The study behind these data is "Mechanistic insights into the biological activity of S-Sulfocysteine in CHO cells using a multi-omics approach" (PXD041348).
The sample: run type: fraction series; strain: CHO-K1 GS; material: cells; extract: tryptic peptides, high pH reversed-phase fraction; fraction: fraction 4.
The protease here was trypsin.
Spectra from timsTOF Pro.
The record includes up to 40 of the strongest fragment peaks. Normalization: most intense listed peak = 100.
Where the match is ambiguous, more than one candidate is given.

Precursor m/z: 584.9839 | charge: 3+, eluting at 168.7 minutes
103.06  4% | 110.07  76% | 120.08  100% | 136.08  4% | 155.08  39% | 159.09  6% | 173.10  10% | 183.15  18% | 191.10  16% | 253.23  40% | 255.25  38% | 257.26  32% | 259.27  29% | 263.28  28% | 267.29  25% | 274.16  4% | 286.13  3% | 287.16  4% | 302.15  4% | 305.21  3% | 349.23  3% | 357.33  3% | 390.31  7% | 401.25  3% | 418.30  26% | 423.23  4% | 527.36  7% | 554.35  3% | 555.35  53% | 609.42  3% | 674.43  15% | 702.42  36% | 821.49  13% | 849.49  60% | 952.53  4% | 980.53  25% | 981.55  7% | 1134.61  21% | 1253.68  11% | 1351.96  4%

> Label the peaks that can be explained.
191.10 is y2 +TA | 418.30 is b1 +[TMTpro]-L | 555.35 is b2 +H | 702.42 is b3 +F | 849.49 is b4 +F | 980.53 is b5 +M | 1134.61 is b7 +PG | 527.36 is a2 | 674.43 is a3 | 952.53 is a5 | 155.08 is int(PG) | 302.15 is int(PGF) | 110.07 is imm H | 120.08 is imm F

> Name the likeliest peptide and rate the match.
[TMTpro]-LHFFMPGFAPLTA
Probability: 99%
Next best: none found

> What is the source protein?
Melanocyte-stimulating hormone receptor (LOC100760055, A0A9J7GWH7), residues 681 to 693; it is shared, with other genes numbering 6.

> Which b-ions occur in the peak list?
b1, b2, b3, b4, b5 and b7.

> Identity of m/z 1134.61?
m/z 1134.61 = b7; the first 7 residues (LHFFMPG), charge 1+.

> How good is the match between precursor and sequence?
The m/z calculates to 584.9871, so the error is -5.4 ppm.